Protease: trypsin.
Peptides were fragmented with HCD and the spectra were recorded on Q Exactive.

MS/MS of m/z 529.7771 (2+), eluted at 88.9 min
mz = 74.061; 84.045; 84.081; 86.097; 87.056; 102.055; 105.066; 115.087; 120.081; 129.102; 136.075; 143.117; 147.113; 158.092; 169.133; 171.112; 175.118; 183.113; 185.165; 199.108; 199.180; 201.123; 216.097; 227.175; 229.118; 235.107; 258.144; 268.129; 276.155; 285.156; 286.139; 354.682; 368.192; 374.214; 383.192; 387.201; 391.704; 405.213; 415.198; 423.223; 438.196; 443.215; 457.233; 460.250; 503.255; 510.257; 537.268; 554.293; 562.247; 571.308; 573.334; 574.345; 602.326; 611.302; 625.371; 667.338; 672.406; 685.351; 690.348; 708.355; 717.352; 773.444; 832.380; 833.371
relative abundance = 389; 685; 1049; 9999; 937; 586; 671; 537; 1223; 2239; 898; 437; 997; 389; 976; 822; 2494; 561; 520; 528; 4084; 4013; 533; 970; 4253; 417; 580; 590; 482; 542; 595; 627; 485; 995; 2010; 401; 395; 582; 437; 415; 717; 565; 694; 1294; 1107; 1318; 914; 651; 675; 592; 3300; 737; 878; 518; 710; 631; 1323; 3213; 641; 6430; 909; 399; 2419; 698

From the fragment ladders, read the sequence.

Precursor (2+) at m/z 529.7771: neutral mass 1057.540 Da.

y series, C-terminal residue first, counted from water plus a proton (19.018):
y1 175.118: +156.100 = R
y ion 374.214: +199.096 = a gap that fits A + Q (order open)
y ion 503.255: +129.041 = E
y ion 602.326: +99.071 = V
y ion 717.352: +115.026 = D
y ion 832.380: +115.028 = D
Beyond the last y ion, up to the whole peptide (MH+): 226.17 = a mass that would fit L/I + L/I

b series, N-terminal residue first, counted from a proton (1.007):
b2 227.175: +226.168 = a mass that would fit L/I + L/I
b4 457.233: +230.058 = a mass that would fit D + D

Result: [gap 226.168]DDVE[gap 199.096]R, incomplete where a mass is shown.

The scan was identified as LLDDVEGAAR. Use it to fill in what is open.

LL weighs 226.168, for the gap of 226.168.
GAA weighs 199.096, for the gap of 199.096.
Whole peptide: calculated 1057.540 Da, measured 1057.540.

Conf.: almost certain, 99%
Assigned peaks: 84.045 (imm E-H2O); 86.097 (imm L/I); 102.055 (imm E); 158.092 (y1-NH3); 175.118 (y1); 199.180 (a2); 227.175 (b2); 268.129 (int VEG-H2O); 286.139 (int VEG); 374.214 (y4); 457.233 (b4); 503.255 (y5); 602.326 (y6); 717.352 (y7); 832.380 (y8)
Looks chimeric with: VEVDKNPVPTSFEK, 3+, precursor 530.28. Ions: 147.113 (y1); 229.118 (b2); 276.155 (y2); 423.223 (y3); 443.215 (b4); 510.257 (y4); 571.308 (b5); 611.302 (y5); 685.351 (b6); 708.355 (y6)